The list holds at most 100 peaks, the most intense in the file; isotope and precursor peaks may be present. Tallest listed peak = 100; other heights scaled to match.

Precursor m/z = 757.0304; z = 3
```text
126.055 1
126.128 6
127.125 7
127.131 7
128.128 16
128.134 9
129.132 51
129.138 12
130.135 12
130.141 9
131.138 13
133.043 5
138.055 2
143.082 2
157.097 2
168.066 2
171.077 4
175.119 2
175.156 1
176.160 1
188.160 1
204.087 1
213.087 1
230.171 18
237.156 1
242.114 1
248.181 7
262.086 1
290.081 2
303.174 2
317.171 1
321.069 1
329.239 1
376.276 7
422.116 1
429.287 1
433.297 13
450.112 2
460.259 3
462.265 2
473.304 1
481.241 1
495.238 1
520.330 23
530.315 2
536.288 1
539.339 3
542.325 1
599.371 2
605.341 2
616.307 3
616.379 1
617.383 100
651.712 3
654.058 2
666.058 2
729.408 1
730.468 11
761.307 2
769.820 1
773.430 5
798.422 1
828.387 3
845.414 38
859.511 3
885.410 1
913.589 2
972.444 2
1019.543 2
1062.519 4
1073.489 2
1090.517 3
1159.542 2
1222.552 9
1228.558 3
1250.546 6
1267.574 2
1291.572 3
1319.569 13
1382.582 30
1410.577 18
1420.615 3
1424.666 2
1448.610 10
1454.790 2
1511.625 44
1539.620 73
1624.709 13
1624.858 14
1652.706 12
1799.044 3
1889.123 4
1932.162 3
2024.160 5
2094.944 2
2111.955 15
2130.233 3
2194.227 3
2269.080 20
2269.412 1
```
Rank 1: [+229.1629]-SRC[+57.0215]PDGSTC[+57.0215]C[+57.0215]ELPSGK[+229.1629] (confidence 99%)
Modified residues: a TMT 6/10/11-plex tag on the N-terminus, carbamidomethylation on C3, carbamidomethylation on C9, carbamidomethylation on C10 and a TMT 6/10/11-plex tag on K16 | Molecular formula: C85[13C]8H155N25[15N]2O32S3 | Calculated monoisotopic mass: 2268.0703 Da | Mass error: -0.4 ppm | Matched intensity: 80% | Cleavages seen: 12 of 15 | From protein: Progranulin (GRN, P28799) | Observed mass: 2268.069 Da | Residues whose order the peaks leave open: S1-R2, P4-D5, G6-S7
Fragment ions:
y4 617.383
b11 1539.620
tag reporter 129.132
a11 1511.625
b5 845.414
a10 1382.582
y3 520.330
parent 2269.080
b10 1410.577
cleaved tag 230.171
tag reporter 128.128
y2 433.297
a12 1624.709
tag reporter 131.138
tag reporter 129.138
tag reporter 130.135
b12 1652.706
y5 730.468
a9 1222.552
tag reporter 130.141
tag reporter 128.134
y1 376.276
tag reporter 127.131
tag reporter 127.125
b9 1250.546
tag reporter 126.128
imm C(cam) 133.043
a8 1062.519
y6 859.511
b8 1090.517
b5-NH3 828.387
b3-NH3 616.307
y7 1019.543
y11 1424.666
b8-NH3 1073.489
y4-H2O 599.371
int. C[+57.0215]E 290.081
b11-H2O++ 761.307
int. C[+57.0215]C[+57.0215]E 450.112
b7-NH3 972.444
a3 605.341
b3++ 317.171
b2 473.304
int. TC[+57.0215] 262.086
int. PSG 242.114
b7++ 495.238
int. C[+57.0215]C[+57.0215] 321.069
b2++ 237.156
int. TC[+57.0215]C[+57.0215] 422.116
int. PD 213.087
b6-NH3 885.410

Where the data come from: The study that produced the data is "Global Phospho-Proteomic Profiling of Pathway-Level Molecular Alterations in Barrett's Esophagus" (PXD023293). Sample source (organism): Homo sapiens. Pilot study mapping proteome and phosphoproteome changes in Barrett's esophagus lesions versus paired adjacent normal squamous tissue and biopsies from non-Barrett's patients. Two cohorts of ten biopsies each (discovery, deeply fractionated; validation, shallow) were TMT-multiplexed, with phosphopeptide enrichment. Experimental condition: material: esophageal biopsy; multiplexed: Barrett's esophagus, paired adjacent normal and non-Barrett's control biopsies. Proteolysis was carried out with trypsin. Acquisition was done on Q Exactive HF-X. Fragments with a clear isotope pattern were recalculated as singly charged ions.